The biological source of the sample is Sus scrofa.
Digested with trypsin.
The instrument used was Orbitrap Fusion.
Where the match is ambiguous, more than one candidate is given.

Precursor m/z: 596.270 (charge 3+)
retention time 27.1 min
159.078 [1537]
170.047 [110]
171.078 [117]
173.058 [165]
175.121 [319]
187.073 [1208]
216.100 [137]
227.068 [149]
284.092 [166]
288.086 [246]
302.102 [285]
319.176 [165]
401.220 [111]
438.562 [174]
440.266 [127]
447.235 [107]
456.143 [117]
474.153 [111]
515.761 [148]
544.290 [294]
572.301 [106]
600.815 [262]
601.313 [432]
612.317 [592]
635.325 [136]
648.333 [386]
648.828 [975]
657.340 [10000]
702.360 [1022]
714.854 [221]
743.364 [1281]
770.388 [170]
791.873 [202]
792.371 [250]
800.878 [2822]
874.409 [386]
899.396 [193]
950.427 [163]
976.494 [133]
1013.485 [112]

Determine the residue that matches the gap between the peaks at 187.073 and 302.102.
A difference of 115.029 is observed; it matches aspartate (D), residue mass 115.027.

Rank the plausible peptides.
GEDGDP(+15.99)GIRGDTGPQGSR
Est. probability: 0.90
Competing matches: none close

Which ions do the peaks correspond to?
a2 (159.078), int(P(+15.99)G) (171.078), int(DG) (173.058), y1 (175.121), b2 (187.073), b3-H2O (284.092), int(DGD) (288.086), b3 (302.102), y3 (319.176), int(P(+15.99)GIR) (440.266), y4 (447.235), b5-H2O (456.143), b5 (474.153), y10^2+ (515.761), y5 (544.290), y11^2+ (572.301), y12^2+ (600.815), y6 (601.313), int(P(+15.99)GIRGD) (612.317), y13-H2O^2+ (648.333), y13-NH3^2+ (648.828), y13^2+ (657.340), y7 (702.360), y14^2+ (714.854), y15^2+ (743.364), y16-H2O^2+ (791.873), y16-NH3^2+ (792.371), y16^2+ (800.878), y9 (874.409), y10-NH3 (1013.485)

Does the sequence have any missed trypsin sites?
1 (after R9).

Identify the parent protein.
Collagen alpha-5(VI) chain (COL6A5, A0A8D1H7U8), residues 1415 to 1432; it is shared, with other genes numbering 7.

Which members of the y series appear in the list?
y1, y3, y4, y5, y6, y7, y9, y10, y11, y12, y13, y14, y15 and y16.